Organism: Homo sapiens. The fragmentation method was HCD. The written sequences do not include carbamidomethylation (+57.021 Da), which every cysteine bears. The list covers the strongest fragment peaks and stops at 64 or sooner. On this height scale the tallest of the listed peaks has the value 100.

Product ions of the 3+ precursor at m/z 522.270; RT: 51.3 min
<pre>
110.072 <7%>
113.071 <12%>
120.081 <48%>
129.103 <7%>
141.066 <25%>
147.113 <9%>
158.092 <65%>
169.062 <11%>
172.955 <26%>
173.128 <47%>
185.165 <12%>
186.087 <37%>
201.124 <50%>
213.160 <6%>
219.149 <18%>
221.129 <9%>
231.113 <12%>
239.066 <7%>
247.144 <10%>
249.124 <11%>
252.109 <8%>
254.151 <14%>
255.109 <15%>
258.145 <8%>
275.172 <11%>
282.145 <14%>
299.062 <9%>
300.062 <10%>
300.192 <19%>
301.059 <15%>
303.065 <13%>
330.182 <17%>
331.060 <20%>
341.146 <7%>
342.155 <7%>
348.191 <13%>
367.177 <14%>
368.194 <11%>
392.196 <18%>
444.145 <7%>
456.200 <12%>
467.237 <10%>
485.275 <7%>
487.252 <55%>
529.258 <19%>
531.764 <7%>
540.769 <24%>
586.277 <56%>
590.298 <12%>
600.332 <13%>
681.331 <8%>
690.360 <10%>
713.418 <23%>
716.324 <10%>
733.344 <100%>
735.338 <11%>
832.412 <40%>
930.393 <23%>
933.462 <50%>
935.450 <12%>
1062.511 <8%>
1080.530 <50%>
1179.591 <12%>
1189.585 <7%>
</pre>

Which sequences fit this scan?
1) NASLVFTVFGHNMK | firm

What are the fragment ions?
110.072 is imm(H); 120.081 is imm(F); 129.103 is y1-H2O; 147.113 is y1; 158.092 is a2; 169.062 is b2-NH3; 173.128 is SL-CO internal; 185.165 is LV-CO internal; 186.087 is b2; 201.124 is SL internal; 213.160 is LV internal; 219.149 is VF-CO internal; 221.129 is FT-CO internal; 231.113 is FT-H2O internal; 247.144 is VF internal; 249.124 is FT internal; 252.109 is HN internal; 255.109 is b3-H2O; 300.192 is SLV internal; 330.182 is VFT-H2O internal; 342.155 is FGH internal; 348.191 is VFT internal; 367.177 is y6^2; 368.194 is b4-H2O; 392.196 is y3; 456.200 is FGHN internal; 467.237 is y8^2; 485.275 is b5; 529.258 is y4; 531.764 is y9-H2O^2; 540.769 is y9^2; 586.277 is y5; 590.298 is y10^2; 690.360 is y12^2; 716.324 is y6-NH3; 733.344 is y6; 832.412 is y7; 933.462 is y8; 1062.511 is y9-H2O; 1080.530 is y9; 1179.591 is y10

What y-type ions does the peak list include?
y1, y3, y4, y5, y6, y7, y8, y9, y10 and y12.